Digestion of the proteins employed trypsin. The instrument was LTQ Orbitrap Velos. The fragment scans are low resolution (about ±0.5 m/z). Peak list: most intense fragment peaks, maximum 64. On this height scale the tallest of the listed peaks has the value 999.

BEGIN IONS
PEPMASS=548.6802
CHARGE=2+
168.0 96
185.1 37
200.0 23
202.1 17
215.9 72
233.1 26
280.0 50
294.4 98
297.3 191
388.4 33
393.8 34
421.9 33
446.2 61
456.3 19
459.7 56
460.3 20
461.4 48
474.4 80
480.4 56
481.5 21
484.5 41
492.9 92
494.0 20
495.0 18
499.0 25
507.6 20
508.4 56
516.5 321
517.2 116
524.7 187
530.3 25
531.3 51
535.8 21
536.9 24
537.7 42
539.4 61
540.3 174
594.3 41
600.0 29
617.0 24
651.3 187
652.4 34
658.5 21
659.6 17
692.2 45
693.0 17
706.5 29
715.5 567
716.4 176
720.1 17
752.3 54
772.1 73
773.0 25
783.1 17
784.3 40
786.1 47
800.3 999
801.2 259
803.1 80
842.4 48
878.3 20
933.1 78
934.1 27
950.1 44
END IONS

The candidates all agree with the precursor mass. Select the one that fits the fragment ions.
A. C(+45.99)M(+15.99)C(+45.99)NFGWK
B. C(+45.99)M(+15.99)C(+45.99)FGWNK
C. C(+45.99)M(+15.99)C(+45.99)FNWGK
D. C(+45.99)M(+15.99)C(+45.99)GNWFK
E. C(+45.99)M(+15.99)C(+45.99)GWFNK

It is D, C(+45.99)M(+15.99)C(+45.99)GNWFK.

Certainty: 0.99
Identified fragments:
294.4  y2
297.3  b2
446.2  b3
474.4  y7^2
480.4  y3
481.5  y3+i
594.3  y4
651.3  y5
652.4  y5+i
800.3  y6
801.2  y6+i
803.1  b6